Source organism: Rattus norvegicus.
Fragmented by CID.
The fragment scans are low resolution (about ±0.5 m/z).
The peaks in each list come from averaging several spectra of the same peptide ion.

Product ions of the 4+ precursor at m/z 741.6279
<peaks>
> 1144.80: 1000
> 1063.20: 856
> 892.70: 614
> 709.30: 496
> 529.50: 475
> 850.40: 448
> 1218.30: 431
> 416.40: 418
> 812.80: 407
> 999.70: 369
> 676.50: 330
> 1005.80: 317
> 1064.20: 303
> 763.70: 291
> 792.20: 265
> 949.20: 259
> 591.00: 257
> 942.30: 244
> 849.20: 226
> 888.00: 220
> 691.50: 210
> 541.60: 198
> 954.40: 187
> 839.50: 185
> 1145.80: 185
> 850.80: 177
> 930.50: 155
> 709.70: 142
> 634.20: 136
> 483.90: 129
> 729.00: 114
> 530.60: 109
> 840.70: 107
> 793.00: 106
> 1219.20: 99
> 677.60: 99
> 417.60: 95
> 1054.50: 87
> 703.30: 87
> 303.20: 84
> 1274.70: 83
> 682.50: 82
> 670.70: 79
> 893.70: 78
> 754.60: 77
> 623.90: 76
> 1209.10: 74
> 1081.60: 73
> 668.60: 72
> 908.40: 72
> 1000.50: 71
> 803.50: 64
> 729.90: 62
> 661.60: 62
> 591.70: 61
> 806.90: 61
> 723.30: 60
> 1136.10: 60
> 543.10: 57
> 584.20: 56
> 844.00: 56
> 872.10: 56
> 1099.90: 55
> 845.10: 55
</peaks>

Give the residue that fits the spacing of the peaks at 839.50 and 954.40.
A gap of 114.90 fits aspartate (D), residue mass 115.03.

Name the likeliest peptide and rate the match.
IKEHEESLDVSNPRDFIDYFLIQR (0.99)

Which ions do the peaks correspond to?
303.20  y2+
416.40  y3+
529.50  y4+
676.50  y5+
839.50  y6+
954.40  y7+
792.20  y12++
849.20  y13++
892.70  y14++
942.30  y15++
999.70  y16++
1099.90  y18++
908.40  y22+++
483.90  b8++
1081.60  b9+
541.60  b9++
591.00  b10++
691.50  b12++
584.20  b15+++
949.20  b16++
1005.80  b17++
1063.20  b18++
709.30  b18+++
1144.80  b19++
763.70  b19+++
1218.30  b20++
812.80  b20+++
1274.70  b21++
850.40  b21+++
888.00  b22+++
682.50  b12-H2O++
1209.10  b20-H2O++
530.60  y4+ isotope
677.60  y5+ isotope

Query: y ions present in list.
y2, y3, y4, y5, y6, y7, y12, y13, y14, y15, y16, y18 and y22.

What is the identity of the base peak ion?
That peak, m/z 1144.80, is b19++: the first 19 residues (IKEHEESLDVSNPRDFIDY), charge 2+.